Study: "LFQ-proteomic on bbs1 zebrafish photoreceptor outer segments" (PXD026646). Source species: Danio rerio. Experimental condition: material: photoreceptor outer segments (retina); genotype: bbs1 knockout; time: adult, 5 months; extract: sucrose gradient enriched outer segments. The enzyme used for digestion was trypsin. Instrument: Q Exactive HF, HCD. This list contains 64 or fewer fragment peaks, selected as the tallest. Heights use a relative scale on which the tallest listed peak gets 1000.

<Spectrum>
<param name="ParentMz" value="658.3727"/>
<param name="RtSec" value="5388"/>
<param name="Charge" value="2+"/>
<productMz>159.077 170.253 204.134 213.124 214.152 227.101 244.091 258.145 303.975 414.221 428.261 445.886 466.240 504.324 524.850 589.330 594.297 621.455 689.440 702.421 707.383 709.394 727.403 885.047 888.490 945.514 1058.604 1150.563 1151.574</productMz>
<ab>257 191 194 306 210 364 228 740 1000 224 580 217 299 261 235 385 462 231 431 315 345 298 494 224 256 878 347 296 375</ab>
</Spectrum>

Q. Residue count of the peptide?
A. Length: 13 residues.

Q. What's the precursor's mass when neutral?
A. Neutral mass: 1314.731 Da; formula: (m/z − 1.00728) × 2.

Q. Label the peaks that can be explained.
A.
b2 159.077
y2 204.134
b3 258.145
y6 589.330
y7 702.421
b7-18 709.394
b7 727.403
y8 888.490
y9 945.514
y10 1058.604

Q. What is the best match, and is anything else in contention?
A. TGVIGWISQGIGK [0.99]

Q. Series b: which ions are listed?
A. b2, b3 and b7.

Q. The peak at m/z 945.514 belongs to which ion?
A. The ion y9 gives the peak at m/z 945.514; it corresponds to the last 9 residues (GWISQGIGK), charge 1+.

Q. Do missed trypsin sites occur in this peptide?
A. None.

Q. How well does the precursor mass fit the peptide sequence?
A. Error in ppm: +1.0 (calculated m/z 658.3721).